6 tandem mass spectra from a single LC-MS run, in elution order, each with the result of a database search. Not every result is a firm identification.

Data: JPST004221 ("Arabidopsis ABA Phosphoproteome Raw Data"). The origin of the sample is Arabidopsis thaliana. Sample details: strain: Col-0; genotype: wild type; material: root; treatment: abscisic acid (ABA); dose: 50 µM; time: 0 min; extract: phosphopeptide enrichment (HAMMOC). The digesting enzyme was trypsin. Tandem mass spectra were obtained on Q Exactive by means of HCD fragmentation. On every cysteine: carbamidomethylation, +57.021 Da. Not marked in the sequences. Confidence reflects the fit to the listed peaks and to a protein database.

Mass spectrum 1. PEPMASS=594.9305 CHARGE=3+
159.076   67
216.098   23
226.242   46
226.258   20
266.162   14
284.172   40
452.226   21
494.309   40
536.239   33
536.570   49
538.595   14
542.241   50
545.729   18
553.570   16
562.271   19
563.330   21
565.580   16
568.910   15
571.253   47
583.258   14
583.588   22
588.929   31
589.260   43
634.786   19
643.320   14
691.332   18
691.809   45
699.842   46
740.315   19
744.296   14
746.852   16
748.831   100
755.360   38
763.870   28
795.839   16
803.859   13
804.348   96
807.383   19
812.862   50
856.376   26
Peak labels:
| m/z | ion |
|---|---|
| 284.17 | y2 |
| 494.31 | y4 |
| 452.23 | y7 2+ |
| 634.79 | y10 2+ |
| 691.81 | y11 2+ |
| 748.83 | y12 2+ |
| 812.86 | y13 2+ |
| 542.24 | y13 3+ |
| 856.38 | y14 2+ |
| 571.25 | y14 3+ |
| 159.08 | b2 |
| 266.16 | y2-H2O |
| 563.33 | y5-H3PO4 |
| 699.84 | y12-H3PO4 2+ |
| 740.32 | y12-NH3 2+ |
| 763.87 | y13-H3PO4 2+ |
| 803.86 | y13-H2O 2+ |
| 804.35 | y13-NH3 2+ |
| 807.38 | y14-H3PO4 2+ |
| 562.27 | parent-H3PO4 3+ |
| 588.93 | parent-H2O 3+ |
| 589.26 | parent-NH3 3+ |
| 216.10 | int SQ |
Proposed peptide: ASQNNSYDNKS[Phospho]PLHK
Chance of being right: 0.98
Precursor mass error: -2.1 ppm; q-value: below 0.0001

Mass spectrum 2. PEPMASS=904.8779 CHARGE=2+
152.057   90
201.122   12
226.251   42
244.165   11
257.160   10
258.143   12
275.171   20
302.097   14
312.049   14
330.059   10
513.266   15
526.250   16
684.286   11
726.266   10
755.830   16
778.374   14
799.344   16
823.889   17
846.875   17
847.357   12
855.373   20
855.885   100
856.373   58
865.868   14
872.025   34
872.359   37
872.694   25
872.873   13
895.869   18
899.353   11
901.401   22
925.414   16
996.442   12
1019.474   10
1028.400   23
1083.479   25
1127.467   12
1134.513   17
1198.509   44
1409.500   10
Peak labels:
| m/z | ion |
|---|---|
| 275.17 | y2 |
| 778.37 | y6 |
| 925.41 | y7 |
| 996.44 | y8 |
| 1083.48 | y9 |
| 1198.51 | y10 |
| 201.12 | b2 |
| 726.27 | b7 |
| 257.16 | y2-H2O |
| 258.14 | y2-NH3 |
| 1019.47 | y9-CH4SO |
| 1134.51 | y10-CH4SO |
| 684.29 | y12-NH3 2+ |
| 755.83 | y14-H3PO4 2+ |
| 799.34 | y15-H3PO4 2+ |
| 513.27 | b6-H3PO4 |
| 855.89 | parent-H3PO4 2+ |
| 872.87 | parent-CH4SO 2+ |
| 895.87 | parent-H2O 2+ |
Proposed peptide: LSS[Phospho]GSVDSAM[Oxidation]NM[Oxidation]EIQK
Chance of being right: 0.50
Could also be: LSSGS[Phospho]VDSAM[Oxidation]NM[Oxidation]EIQK [0.45]
Positional isomers that this scan does not fully resolve.

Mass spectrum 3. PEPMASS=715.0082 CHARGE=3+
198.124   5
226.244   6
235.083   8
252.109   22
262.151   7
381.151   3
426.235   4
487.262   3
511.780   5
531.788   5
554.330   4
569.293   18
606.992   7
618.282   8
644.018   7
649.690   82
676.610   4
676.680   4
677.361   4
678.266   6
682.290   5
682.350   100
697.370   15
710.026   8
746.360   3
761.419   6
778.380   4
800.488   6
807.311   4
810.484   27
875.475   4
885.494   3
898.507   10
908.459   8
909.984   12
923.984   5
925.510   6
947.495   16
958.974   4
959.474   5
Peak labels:
| m/z | ion |
|---|---|
| 262.15 | y2 |
| 908.46 | y8 |
| 746.36 | y13 2+ |
| 618.28 | b10 2+ |
| 487.26 | y5-H3PO4 |
| 810.48 | y8-H3PO4 |
| 925.51 | y9-H3PO4 |
| 531.79 | y10-H3PO4 2+ |
| 697.37 | y13-H3PO4 2+ |
| 761.42 | y14-H3PO4 2+ |
| 875.48 | y16-H3PO4 2+ |
| 958.97 | y17-H3PO4 2+ |
| 198.12 | b2-H3PO4 |
| 426.24 | b4-H3PO4 |
| 554.33 | b5-H3PO4 |
| 885.49 | b8-H3PO4 |
| 511.78 | b9-H3PO4 2+ |
| 569.29 | b10-H3PO4 2+ |
| 682.35 | parent-H3PO4 3+ |
| 959.47 | y17-H3PO4 2+ iso1 |
Proposed peptide: KS[Phospho]IDKPPHHDPILGVS[Phospho]SR
Chance of being right: 0.85
Could also be: KS[Phospho]IDKPPHHDPILGVSS[Phospho]R [0.15]
Positional isomers that this scan does not fully resolve.
Precursor mass error: +0.2 ppm; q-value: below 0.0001

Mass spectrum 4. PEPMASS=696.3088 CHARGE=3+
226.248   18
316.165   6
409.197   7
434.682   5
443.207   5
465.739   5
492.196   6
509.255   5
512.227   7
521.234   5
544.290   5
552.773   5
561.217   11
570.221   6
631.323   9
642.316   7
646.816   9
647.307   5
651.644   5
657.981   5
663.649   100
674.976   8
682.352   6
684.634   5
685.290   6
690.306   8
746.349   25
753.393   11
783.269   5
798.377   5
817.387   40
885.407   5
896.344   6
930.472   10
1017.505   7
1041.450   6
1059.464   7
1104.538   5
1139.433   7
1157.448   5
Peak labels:
| m/z | ion |
|---|---|
| 544.29 | y4 |
| 631.32 | y5 |
| 316.17 | y5 2+ |
| 746.35 | y6 |
| 817.39 | y7 |
| 409.20 | y7 2+ |
| 930.47 | y8 |
| 465.74 | y8 2+ |
| 1017.51 | y9 |
| 509.26 | y9 2+ |
| 1104.54 | y10 |
| 552.77 | y10 2+ |
| 783.27 | b6 |
| 896.34 | b7 |
| 492.20 | b8 2+ |
| 1157.45 | b10 |
| 682.35 | y6-CH4SO |
| 753.39 | y7-CH4SO |
| 685.29 | b6-H3PO4 |
| 798.38 | b7-H3PO4 |
| 885.41 | b8-H3PO4 |
| 443.21 | b8-H3PO4 2+ |
| 1059.46 | b10-H3PO4 |
| 1139.43 | b10-H2O |
| 570.22 | b10-H2O 2+ |
| 663.65 | parent-H3PO4 3+ |
| 674.98 | parent-CH4SO 3+ |
| 690.31 | parent-H2O 3+ |
Proposed peptide: SQS[Phospho]REDLSSSLADSHM[Oxidation]LK
Chance of being right: 0.60
Could also be: S[Phospho]QSREDLSSSLADSHM[Oxidation]LK [0.35]
Positional isomers that this scan does not fully resolve.

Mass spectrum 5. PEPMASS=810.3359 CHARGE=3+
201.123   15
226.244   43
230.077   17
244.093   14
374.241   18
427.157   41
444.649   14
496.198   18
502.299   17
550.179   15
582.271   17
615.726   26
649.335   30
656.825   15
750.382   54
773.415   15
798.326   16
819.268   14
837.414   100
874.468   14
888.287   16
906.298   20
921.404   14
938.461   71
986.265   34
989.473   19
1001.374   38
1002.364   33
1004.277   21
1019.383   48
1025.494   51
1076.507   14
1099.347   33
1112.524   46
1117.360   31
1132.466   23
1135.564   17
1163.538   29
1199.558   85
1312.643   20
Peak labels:
| m/z | ion |
|---|---|
| 374.24 | y3 |
| 502.30 | y4 |
| 649.34 | y5 |
| 750.38 | y6 |
| 837.41 | y7 |
| 938.46 | y8 |
| 1025.49 | y9 |
| 1112.52 | y10 |
| 1199.56 | y11 |
| 1312.64 | y12 |
| 656.83 | y12 2+ |
| 230.08 | b2 |
| 1004.28 | b8 |
| 1117.36 | b9 |
| 773.42 | y7-CH4SO |
| 874.47 | y8-CH4SO |
| 1135.56 | y11-CH4SO |
| 427.16 | b4-H3PO4 |
| 819.27 | b7-H3PO4 |
| 906.30 | b8-H3PO4 |
| 986.27 | b8-H2O |
| 1019.38 | b9-H3PO4 |
| 1099.35 | b9-H2O |
| 1132.47 | b10-H3PO4 |
| 201.12 | int SI |
Proposed peptide: DNNT[Phospho]PS[Phospho]QSIISSSTSTM[Oxidation]QNLK
Chance of being right: 0.99
Precursor mass error: -0.3 ppm; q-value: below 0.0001

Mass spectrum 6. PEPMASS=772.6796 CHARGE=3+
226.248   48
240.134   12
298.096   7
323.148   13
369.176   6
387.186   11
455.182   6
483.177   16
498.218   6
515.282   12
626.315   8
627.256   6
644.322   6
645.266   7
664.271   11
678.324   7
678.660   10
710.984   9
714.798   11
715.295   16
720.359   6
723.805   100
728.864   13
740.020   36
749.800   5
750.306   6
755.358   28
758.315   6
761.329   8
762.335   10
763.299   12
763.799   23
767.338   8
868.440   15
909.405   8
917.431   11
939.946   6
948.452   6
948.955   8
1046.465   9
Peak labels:
| m/z | ion |
|---|---|
| 909.41 | y8 |
| 1046.47 | y9 |
| 728.86 | y13 2+ |
| 917.43 | y16 2+ |
| 710.98 | y18 3+ |
| 323.15 | b3 |
| 483.18 | b4 |
| 868.44 | y16-H3PO4 2+ |
| 948.45 | y17-H3PO4 2+ |
| 762.34 | b7-H3PO4 |
| 455.18 | a4 |
| 740.02 | parent-H3PO4 3+ |
| 948.96 | y17-H3PO4 2+ iso1 |
Proposed peptide: GQHCPLS[Phospho]PSLLHDTNFGNNK
Chance of being right: 0.90
Precursor mass error: +0.7 ppm; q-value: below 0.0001